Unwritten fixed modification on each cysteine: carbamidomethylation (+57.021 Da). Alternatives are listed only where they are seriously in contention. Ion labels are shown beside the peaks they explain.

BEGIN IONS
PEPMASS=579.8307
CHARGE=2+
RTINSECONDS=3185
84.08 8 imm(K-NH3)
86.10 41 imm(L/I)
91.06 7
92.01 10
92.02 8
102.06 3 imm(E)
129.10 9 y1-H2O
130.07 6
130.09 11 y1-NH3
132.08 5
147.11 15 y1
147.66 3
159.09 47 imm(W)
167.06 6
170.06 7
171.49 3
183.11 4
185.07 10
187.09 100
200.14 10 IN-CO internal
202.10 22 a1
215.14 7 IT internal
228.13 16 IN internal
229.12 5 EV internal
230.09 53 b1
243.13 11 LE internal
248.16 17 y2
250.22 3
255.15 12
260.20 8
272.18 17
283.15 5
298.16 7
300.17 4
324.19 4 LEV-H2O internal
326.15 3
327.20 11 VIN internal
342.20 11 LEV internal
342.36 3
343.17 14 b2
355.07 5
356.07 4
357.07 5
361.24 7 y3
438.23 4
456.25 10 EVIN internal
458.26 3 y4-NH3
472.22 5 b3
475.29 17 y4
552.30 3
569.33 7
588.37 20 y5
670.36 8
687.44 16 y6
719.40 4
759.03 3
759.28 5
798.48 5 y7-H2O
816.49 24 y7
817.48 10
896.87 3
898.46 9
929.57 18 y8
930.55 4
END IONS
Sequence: (carb)-WLEVINITK
ID confidence: high
Lower-ranked matches: none
PTMs: carbamylation on the N-terminus | Share of listed intensity explained: 59% | Cleavages seen: 8 of 8 | Residues whose order the peaks leave open: none

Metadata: Organism(s): Sus scrofa domesticus. Recorded for this sample: material: decellularized heart extracellular matrix hydrogel. The sample was digested using trypsin. The instrument in this experiment was Q Exactive HF; ions were fragmented by HCD.